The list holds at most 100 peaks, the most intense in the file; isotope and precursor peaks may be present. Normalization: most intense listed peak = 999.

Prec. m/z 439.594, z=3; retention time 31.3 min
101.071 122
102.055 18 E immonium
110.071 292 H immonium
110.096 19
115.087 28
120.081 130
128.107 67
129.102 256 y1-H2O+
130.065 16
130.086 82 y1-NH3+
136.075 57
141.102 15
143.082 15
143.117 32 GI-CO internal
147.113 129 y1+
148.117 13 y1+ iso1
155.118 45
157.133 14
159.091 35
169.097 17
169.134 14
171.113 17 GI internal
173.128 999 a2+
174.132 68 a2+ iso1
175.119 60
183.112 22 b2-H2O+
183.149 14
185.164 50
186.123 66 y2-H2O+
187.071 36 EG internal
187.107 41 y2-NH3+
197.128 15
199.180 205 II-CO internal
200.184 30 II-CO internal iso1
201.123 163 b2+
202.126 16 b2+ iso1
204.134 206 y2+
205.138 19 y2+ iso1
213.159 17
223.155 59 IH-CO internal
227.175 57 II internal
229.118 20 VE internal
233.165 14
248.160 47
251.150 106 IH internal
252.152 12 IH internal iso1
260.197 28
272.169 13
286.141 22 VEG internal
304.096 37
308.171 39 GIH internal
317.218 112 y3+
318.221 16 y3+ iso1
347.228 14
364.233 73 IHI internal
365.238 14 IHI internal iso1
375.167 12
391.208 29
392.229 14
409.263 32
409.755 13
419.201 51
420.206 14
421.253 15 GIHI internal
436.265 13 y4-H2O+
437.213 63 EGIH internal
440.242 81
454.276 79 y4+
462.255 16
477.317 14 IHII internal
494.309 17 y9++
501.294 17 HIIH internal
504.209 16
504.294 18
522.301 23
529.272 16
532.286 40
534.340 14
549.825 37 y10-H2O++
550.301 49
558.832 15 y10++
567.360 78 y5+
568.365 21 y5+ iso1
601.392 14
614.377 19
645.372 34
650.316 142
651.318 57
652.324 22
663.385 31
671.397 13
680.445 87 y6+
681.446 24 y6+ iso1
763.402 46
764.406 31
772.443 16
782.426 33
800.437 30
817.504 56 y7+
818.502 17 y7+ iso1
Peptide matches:
  TVEGIHIIHLGK 99%
Modifications: none
Theoretical neutral mass: 1315.7612 Da
Explained intensity: 67%
Bond coverage: 9 of 11
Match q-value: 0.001
From protein: 40S ribosomal protein SA (PCOR1329_LOCUS70268, A0ABN9WW93)
Measured neutral mass: 1315.760 Da
Order taken from the database: T1-V2, G4-I5

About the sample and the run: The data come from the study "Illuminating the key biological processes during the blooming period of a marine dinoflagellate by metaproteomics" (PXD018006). Derived from Prorocentrum donghaiense. Sample conditions: material: cells (field phytoplankton); setting: coastal sea, dinoflagellate bloom area; extract: tryptic peptides, high-pH reversed-phase fraction. enzyme=trypsin. The peptide ions were fragmented by HCD; the mass spectrometer was Q Exactive HF.